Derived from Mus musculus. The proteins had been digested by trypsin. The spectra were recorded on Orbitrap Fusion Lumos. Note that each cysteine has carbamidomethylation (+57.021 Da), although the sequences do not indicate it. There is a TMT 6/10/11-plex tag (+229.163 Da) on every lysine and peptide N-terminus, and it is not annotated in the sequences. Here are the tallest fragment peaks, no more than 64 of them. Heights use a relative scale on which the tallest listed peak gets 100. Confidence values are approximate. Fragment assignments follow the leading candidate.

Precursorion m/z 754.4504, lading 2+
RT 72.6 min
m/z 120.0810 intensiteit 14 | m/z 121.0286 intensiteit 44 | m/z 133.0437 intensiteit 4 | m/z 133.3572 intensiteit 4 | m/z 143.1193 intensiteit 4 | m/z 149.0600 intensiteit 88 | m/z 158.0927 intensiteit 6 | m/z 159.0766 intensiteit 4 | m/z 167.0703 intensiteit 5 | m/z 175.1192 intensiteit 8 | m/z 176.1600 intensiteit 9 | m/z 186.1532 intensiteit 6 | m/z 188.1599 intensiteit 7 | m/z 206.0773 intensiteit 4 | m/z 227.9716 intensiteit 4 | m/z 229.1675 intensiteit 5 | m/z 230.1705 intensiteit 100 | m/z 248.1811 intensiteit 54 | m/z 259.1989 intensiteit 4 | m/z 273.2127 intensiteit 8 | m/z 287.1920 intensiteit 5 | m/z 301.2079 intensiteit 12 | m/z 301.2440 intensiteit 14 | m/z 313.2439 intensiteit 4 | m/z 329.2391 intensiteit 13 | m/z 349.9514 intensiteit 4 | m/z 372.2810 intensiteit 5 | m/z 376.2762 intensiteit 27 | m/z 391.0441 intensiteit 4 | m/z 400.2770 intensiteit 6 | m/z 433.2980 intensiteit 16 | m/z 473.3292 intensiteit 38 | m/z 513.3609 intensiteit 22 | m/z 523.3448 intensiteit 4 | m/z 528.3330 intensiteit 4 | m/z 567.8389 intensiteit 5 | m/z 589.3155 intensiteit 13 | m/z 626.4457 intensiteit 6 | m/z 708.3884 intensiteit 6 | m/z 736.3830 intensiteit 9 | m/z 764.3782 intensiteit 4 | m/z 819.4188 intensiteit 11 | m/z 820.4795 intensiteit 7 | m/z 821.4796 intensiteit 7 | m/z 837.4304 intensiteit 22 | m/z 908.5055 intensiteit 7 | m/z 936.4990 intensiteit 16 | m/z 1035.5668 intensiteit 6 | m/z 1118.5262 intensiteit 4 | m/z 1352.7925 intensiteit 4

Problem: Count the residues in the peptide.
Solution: Peptide length = 10 residues.

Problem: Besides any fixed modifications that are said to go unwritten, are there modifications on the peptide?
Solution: None to report.

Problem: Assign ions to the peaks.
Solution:
- 376.2762: y(1) +K
- 473.3292: y(2) +P
- 567.8389: y(8)^2+
- 287.1920: b(1) +G
- 589.3155: b(4) +SNT
- 736.3830: b(5) +F
- 837.4304: b(6) +T
- 936.4990: b(7) +V
- 1035.5668: b(8) +V
- 819.4188: b(6)-H2O
- 259.1989: a(1)
- 708.3884: a(5)
- 908.5055: a(7)
- 120.0810: Imm-F
- 230.1705: cleaved tag

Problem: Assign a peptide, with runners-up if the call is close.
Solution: GSNTFTVVPK (prob. 99%)

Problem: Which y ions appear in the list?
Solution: y1, y2 and y8.

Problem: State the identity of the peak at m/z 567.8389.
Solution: mz=567.8389; ion=y(8)^2+; description=the last 8 residues (NTFTVVPK), charge 2+

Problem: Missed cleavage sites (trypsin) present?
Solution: Missed cleavages: none.